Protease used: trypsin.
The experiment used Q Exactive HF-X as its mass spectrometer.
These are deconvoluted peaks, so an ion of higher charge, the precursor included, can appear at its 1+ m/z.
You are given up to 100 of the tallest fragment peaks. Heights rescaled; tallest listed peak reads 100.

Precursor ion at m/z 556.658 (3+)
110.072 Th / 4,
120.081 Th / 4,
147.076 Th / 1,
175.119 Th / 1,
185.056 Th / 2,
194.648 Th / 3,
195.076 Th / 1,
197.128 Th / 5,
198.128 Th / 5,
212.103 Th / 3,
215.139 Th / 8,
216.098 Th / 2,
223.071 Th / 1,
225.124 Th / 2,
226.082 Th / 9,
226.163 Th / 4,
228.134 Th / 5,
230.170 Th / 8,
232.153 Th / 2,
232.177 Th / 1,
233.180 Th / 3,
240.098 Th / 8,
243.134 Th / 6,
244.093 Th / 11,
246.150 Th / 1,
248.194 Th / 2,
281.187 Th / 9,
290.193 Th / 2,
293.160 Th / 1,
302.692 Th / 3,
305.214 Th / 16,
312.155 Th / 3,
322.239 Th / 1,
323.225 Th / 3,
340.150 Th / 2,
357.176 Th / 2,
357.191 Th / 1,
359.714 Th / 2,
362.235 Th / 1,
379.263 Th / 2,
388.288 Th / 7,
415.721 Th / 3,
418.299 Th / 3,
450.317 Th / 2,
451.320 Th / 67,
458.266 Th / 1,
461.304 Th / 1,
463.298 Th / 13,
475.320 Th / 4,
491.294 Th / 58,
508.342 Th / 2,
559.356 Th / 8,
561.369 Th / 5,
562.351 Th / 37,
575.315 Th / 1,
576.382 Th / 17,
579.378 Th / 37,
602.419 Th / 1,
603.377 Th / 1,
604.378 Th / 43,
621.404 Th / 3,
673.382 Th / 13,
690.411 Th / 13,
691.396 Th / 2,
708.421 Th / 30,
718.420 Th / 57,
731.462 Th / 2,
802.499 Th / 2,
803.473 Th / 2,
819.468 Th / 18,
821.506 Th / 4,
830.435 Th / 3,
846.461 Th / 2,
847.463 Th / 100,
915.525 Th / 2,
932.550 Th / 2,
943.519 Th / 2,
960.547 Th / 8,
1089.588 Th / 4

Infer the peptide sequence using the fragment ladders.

Charge 3+ and m/z 556.658 put the neutral mass of the precursor at 1666.952 Da.

Take water plus a proton (19.018) as the start and read the y series from the C-terminus:
y1 451.320: +432.302 = K(+304.21)
y2 579.378: +128.058 = Q
y3 708.421: +129.043 = E
y4 821.506: +113.085 = L/I
The last y ion falls 846.45 short of MH+, which corresponds to a gap, not read here

The b series goes from the N-terminus, and its starting value is a proton (1.007):
b1 491.294: +490.287 = W with the terminal +304.21
b2 604.378: +113.084 = L/I
b3 718.420: +114.042 = N
b4 847.463: +129.043 = E
b5 960.547: +113.084 = L/I
b6 1089.588: +129.041 = E
Subtract the last b ion from the whole peptide (MH+, less water): 560.36 = possibly K(+304.21) + Q

The peptide that matches is [TMTpro]-WLNELEQK[TMTpro], with a calculated mass of 1666.954 Da. Caveat: nothing in these steps tells L from I.

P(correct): 0.99
Fragment annotation:
  215.139 internal EL-CO
  216.098 internal NE-CO
  225.124 internal EL-H2O
  226.082 internal NE-H2O
  226.163 y1^2
  228.134 internal LN
  243.134 internal EL
  244.093 internal NE
  290.193 y2^2
  305.214 intact tag
  357.176 internal LNE
  451.320 y1
  463.298 a1
  491.294 b1
  561.369 y2-H2O
  562.351 y2-NH3
  576.382 a2
  579.378 y2
  604.378 b2
  690.411 y3-H2O
  691.396 y3-NH3
  708.421 y3
  718.420 b3
  819.468 a4
  821.506 y4
  830.435 b4-NH3
  847.463 b4
  932.550 a5
  943.519 b5-NH3
  960.547 b5
  1089.588 b6